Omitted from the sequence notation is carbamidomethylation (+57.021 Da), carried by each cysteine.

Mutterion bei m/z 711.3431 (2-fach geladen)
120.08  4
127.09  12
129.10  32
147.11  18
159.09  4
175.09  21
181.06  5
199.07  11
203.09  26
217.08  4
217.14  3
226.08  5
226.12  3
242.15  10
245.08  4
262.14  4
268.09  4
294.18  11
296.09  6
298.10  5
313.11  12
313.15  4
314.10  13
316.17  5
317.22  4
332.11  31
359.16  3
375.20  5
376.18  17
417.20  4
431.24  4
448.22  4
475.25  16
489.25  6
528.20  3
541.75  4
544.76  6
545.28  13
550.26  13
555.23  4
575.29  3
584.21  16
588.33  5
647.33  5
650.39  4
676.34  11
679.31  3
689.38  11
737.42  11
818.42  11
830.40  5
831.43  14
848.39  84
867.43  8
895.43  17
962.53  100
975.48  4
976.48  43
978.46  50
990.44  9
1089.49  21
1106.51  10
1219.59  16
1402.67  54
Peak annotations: 147.11 = y1 +K, 262.14 = y2 +D, 376.18 = y3 +N, 475.25 = y4 +V, 588.33 = y5 +I, 689.38 = y6 +T, 818.42 = y7 +E, 978.46 = y8 +C, 1106.51 = y9 +Q, 1219.59 = y10 +L, 203.09 = b2 +AM, 316.17 = b3 +L, 129.10 = y1-H2O, 359.16 = y3-NH3, 1089.49 = y9-NH3, 544.76 = y9-H2O++, 175.09 = a2
Candidates:
#1 AMLQCETIVNDK | very high
Share of listed intensity explained: 31% | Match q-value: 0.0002 | Precursor neutral mass: 1420.672 Da | Order taken from the database: A1-M2

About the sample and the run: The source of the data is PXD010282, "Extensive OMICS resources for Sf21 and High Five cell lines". Organisms in this study: Spodoptera frugiperda and Trichoplusia ni. Sample conditions: strain: High Five; material: cells; extract: tryptic peptides, high pH reversed-phase prefractionated; method: MaxQuant Andromeda peak list, HCD FTMS. The protease here was trypsin. The peak lists were processed by MaxQuant, which moves fragments of known charge to their 1+ m/z.